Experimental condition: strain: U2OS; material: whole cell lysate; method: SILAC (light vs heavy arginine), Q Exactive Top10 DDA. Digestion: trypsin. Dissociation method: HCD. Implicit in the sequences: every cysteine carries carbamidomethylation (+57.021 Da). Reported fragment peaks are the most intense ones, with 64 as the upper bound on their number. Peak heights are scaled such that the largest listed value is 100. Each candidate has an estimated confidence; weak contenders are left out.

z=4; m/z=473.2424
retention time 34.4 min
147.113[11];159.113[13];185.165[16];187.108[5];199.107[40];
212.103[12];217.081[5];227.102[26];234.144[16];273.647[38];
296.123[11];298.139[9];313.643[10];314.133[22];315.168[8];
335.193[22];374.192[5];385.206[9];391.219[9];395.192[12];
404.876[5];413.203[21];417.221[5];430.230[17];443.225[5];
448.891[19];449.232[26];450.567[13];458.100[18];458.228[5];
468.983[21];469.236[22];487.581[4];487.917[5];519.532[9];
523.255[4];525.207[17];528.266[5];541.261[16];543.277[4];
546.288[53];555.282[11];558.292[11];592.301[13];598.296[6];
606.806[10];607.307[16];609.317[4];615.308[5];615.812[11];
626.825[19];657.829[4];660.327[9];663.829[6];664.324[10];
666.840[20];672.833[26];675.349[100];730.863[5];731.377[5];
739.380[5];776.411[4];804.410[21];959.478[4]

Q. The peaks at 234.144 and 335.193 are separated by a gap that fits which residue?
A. Gap of 101.049 observed, consistent with residue mass 101.048 for threonine (T).

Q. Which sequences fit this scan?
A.
  PESVQPHRPTTNPNTSK [secure, 99%]

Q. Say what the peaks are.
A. 147.113 y1, 159.113 SV-CO internal, 187.108 SV internal, 199.107 a2, 212.103 NP internal, 217.081 ES internal, 227.102 b2, 234.144 y2, 273.647 y5^2, 296.123 b3-H2O, 314.133 b3, 315.168 SVQ internal, 335.193 y3, 385.206 a4, 391.219 PHR internal, 395.192 b4-H2O, 413.203 b4, 448.891 b12^3, 449.232 y4, 450.567 y12^3, 468.983 parent-NH3^4, 469.236 parent-NH3^4+i, 523.255 b5-H2O, 541.261 b5, 546.288 y5, 555.282 y15^3, 558.292 y10^2, 598.296 y16^3, 606.806 b11-H2O^2, 607.307 b11-NH3^2, 615.812 b11^2, 626.825 y11^2, 660.327 y6, 663.829 b12-H2O^2, 664.324 b12-NH3^2, 666.840 y12-NH3^2, 672.833 b12^2, 675.349 y12^2, 730.863 y13-NH3^2, 739.380 y13^2, 959.478 y9